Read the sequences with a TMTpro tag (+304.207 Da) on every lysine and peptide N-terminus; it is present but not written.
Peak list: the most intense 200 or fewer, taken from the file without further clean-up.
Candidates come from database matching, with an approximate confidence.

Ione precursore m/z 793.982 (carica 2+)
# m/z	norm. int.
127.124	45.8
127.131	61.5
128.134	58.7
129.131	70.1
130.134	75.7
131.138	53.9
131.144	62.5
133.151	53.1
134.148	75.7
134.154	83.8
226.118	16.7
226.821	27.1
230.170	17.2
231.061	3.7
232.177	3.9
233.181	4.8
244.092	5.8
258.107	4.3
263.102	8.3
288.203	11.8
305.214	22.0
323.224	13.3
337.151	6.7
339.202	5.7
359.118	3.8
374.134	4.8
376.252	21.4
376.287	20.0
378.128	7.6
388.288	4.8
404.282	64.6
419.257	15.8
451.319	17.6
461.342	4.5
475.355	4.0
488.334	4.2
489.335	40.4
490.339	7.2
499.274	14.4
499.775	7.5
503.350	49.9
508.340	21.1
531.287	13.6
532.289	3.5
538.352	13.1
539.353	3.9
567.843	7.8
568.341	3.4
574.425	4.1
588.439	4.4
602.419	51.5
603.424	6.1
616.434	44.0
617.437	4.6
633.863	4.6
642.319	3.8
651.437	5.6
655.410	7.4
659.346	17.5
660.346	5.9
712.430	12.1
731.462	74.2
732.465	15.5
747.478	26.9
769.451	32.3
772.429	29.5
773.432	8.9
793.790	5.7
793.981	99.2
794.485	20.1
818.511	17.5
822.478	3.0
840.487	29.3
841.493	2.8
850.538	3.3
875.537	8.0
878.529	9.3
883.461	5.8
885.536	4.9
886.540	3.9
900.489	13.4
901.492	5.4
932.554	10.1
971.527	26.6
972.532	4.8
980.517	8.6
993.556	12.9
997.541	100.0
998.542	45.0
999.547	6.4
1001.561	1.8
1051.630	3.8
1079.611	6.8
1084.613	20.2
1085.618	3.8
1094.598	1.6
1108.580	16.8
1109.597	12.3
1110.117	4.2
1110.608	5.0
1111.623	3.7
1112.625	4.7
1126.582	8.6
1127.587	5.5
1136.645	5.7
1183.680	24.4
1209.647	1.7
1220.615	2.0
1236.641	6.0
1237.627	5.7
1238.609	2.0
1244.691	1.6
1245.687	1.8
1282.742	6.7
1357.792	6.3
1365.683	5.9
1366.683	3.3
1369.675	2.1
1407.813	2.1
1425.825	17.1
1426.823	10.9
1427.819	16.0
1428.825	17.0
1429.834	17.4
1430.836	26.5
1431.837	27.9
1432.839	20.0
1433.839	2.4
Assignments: 451.32 -> y1, 508.34 -> y2, 655.41 -> y3, 712.43 -> y4, 769.45 -> y5, 840.49 -> y6, 971.53 -> y7, 1084.61 -> y8, 1183.68 -> y9, 404.28 -> b1, 503.35 -> b2, 616.43 -> b3, 747.48 -> b4, 818.51 -> b5, 875.54 -> b6, 932.55 -> b7, 1136.65 -> b9, 376.29 -> a1, 475.36 -> a2, 588.44 -> a3, 793.98 -> precursor(2+), 305.21 -> tag ion, 127.12 -> tag reporter, 127.13 -> tag reporter, 128.13 -> tag reporter, 129.13 -> tag reporter, 130.13 -> tag reporter, 131.14 -> tag reporter, 131.14 -> tag reporter, 133.15 -> tag reporter, 134.15 -> tag reporter, 134.15 -> tag reporter, 617.44 -> b3+i, 794.49 -> precursor(2+)+i, 841.49 -> y6+i, 972.53 -> y7+i, 1085.62 -> y8+i
Proposed sequence: VVLMAGGFGK
Certainty: firm, 99%
Calculated mass: 1585.9511 Da
Matched intensity: 54%
Protein's organism: Bdellovibrio bacteriovorus
Neutral mass: 1585.949 Da

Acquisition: The origin of the sample is Bdellovibrio bacteriovorus HD100. The peptides result from digestion with trypsin. The mass spectrometer was Orbitrap Fusion Lumos.